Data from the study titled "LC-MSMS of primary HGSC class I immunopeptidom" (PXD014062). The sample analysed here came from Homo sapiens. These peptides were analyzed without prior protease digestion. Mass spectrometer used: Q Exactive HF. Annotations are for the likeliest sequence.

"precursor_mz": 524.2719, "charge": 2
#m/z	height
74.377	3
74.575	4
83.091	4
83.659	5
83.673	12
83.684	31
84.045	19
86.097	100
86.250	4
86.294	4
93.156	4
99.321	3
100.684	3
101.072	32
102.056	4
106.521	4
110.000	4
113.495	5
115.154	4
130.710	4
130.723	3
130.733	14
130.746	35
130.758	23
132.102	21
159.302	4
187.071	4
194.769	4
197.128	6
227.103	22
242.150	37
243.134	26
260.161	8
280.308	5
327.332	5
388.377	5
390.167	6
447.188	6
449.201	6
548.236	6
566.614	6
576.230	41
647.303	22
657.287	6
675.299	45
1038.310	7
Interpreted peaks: 132.10 y1 +L | 260.16 y2 +Q | 227.10 b2 +PE | 390.17 b3 +Y | 447.19 b4 +G | 576.23 b5 +E | 675.30 b6 +V | 242.15 y2-H2O | 243.13 y2-NH3 | 657.29 b6-H2O | 548.24 a5 | 647.30 a6 | 187.07 int GE | 449.20 int YGEV | 84.05 imm(E-H2O) | 86.10 imm(L/I) | 101.07 imm(Q) | 102.06 imm(E)
First choice: PEYGEVIQL (99%)
Matched intensity: 66%; Bond coverage: 7 of 8; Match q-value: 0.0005; Neutral mass: 1046.529 Da; Stretches of unproven order: P1-E2